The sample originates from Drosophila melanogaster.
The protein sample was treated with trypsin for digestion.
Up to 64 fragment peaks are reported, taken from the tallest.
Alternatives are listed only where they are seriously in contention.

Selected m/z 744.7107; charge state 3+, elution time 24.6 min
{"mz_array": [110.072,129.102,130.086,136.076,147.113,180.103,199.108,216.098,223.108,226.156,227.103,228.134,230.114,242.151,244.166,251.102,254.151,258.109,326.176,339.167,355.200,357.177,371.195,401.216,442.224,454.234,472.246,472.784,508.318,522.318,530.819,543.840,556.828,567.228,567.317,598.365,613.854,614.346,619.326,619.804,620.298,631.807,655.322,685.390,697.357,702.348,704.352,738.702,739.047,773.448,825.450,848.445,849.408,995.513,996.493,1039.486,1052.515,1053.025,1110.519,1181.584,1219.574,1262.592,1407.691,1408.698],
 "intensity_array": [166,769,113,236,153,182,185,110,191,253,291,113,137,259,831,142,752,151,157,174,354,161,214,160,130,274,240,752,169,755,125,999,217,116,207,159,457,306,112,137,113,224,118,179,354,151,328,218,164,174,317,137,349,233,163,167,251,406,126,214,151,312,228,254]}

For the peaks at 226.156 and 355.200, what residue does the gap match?
A difference of 129.044 is observed; it matches glutamate (E), residue mass 129.043.

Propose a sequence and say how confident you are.
#1 KPEDNLKPEGEFYSPEKPK | confident, 99%

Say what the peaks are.
129.102 -> y1-H2O, 130.086 -> y1-NH3, 136.076 -> Imm-Y, 147.113 -> y1, 226.156 -> b2, 227.103 -> b4-NH3 2+, 242.151 -> y4-H2O 2+, 244.166 -> y2, 355.200 -> b3, 598.365 -> y5, 685.390 -> y6, 697.357 -> b6, 704.352 -> y12 2+, 738.702 -> parent-H2O 3+, 739.047 -> parent-NH3 3+, 825.450 -> b7, 848.445 -> y7, 995.513 -> y8, 1052.515 -> y18 2+, 1053.025 -> y18 2+ isotope, 1181.584 -> y10, 1219.574 -> b11-H2O, 1407.691 -> y12, 1408.698 -> y12 isotope

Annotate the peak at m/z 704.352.
You are looking at y12 2+ at m/z 704.352, which corresponds to the last 12 residues (PEGEFYSPEKPK), charge 2+.

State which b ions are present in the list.
b2, b3, b6 and b7.

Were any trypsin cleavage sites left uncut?
No missed cleavages.